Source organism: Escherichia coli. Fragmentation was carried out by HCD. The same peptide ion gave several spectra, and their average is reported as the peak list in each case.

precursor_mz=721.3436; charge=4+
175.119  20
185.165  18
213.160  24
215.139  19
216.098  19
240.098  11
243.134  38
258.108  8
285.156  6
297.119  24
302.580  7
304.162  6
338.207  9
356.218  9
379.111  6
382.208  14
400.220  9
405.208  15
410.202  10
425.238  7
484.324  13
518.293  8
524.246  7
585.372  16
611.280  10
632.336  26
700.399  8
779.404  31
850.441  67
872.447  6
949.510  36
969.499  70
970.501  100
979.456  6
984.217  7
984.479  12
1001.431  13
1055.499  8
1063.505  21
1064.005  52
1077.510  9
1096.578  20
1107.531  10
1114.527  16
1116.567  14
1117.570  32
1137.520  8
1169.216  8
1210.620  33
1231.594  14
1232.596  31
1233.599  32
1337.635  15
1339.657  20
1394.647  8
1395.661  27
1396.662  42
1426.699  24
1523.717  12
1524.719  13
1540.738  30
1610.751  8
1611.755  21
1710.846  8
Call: C(cam)TNPQWKEQGLNSENFVAFNLTER
Certainty: firm, 99%
Formula: C125H188N36O41S
Theoretical neutral mass: 2881.3453 Da
Backbone bonds with an ion: 15 of 23
Protein match: Phosphoenolpyruvate carboxykinase (ATP) (pckA, P22259)
Protein's organism: Escherichia coli
Peak identities: 850.44 -> y7 | 949.51 -> y8 | 1210.62 -> y10 | 779.40 -> y6 | 1540.74 -> y13 | 632.34 -> y5 | 1426.70 -> y12 | 1096.58 -> y9 | 175.12 -> y1 | 1339.66 -> y11 | 405.21 -> y3 | 1524.72 -> y13-NH3 iso1 | 1523.72 -> y13-NH3 | 984.48 -> y17++ | 1710.85 -> y15 | 518.29 -> y4 | 285.16 -> int(GLN) | 304.16 -> y2